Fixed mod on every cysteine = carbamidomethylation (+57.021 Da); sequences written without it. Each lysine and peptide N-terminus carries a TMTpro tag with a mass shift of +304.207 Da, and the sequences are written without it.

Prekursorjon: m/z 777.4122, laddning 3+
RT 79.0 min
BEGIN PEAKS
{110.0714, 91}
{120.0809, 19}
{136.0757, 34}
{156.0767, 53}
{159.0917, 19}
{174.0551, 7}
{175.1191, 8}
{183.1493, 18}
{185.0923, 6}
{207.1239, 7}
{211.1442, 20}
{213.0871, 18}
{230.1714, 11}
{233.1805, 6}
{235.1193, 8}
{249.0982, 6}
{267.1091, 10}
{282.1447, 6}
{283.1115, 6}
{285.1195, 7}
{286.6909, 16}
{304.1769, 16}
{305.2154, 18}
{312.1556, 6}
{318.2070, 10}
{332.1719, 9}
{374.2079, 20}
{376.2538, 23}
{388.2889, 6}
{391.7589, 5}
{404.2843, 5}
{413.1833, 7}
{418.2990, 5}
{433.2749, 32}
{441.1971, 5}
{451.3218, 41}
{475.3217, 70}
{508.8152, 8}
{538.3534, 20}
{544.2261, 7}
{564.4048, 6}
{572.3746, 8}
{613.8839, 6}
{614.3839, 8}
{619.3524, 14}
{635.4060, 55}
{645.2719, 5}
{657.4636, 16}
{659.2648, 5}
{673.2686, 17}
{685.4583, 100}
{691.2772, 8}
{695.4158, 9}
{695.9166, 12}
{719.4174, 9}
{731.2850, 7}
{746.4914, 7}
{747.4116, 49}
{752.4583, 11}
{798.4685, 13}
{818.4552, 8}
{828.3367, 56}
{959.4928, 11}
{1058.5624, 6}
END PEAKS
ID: AVPIPPHPIYIPPSMMEH [0.90]
Calculated monoisotopic mass: 2329.2288 Da
Explained intensity: 58%
Cleavages seen: 11 of 17
Source protein: U2 snRNP-associated SURP motif-containing protein (U2SURP, O15042)
Position in protein: 355-372
Specificity: one end was not made by the enzyme
Residues whose order the peaks leave open: P5-H7, P8-I9, P13-M16
Matched peaks:
Imm-H 110.0714
Imm-Y 136.0757
y1 156.0767
int(PI-CO) 183.1493
int(PS) 185.0923
int(PH-CO) 207.1239
int(PI) 211.1442
int(PH) 235.1193
y2-H2O 267.1091
int(PPS) 282.1447
y2 285.1195
intact tag 305.2154
int(PPH) 332.1719
int(PIY) 374.2079
b1 376.2538
int(PPSM) 413.1833
b2 475.3217
b7^2 508.8152
int(PPSMM) 544.2261
b3 572.3746
b9^2 613.8839
b9^2+i 614.3839
a4 657.4636
int(PPSMME) 673.2686
b4 685.4583
b10^2 695.4158
b10^2+i 695.9166
y6 731.2850
y7 828.3367

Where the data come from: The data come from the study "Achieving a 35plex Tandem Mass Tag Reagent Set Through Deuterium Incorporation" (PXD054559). Source species: Homo sapiens. Recorded for this sample: material: cells. Protease used: trypsin. Fragmentation method: HCD.